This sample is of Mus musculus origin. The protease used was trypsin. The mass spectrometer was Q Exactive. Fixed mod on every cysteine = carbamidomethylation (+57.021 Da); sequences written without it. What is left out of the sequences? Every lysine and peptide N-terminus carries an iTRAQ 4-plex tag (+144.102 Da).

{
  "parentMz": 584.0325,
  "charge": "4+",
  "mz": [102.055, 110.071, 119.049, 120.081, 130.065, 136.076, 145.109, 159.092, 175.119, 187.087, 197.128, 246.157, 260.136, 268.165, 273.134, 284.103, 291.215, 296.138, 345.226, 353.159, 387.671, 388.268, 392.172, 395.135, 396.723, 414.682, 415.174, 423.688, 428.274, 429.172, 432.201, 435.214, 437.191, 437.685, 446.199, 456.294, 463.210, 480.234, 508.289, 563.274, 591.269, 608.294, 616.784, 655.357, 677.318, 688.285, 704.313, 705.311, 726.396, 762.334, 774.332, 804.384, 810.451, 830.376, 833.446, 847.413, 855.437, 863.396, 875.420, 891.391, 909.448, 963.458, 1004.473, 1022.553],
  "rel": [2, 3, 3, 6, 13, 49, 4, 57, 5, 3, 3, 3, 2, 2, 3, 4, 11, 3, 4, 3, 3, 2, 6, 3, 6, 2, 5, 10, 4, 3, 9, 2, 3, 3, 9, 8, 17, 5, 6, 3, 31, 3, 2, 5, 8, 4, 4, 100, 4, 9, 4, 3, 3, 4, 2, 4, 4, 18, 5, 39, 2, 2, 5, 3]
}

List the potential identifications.
TVYFAEEVQCEGNSFHK
Posterior probability: 99%

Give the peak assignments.
291.215 y(1)
428.274 y(2)
833.446 y(6)
246.157 b(1)
345.226 b(2)
508.289 b(3)
655.357 b(4)
726.396 b(5)
855.437 b(6)
616.784 y(9)-H2O²⁺
102.055 imm(E)
110.071 imm(H)
120.081 imm(F)
136.076 imm(Y)
145.109 whole tag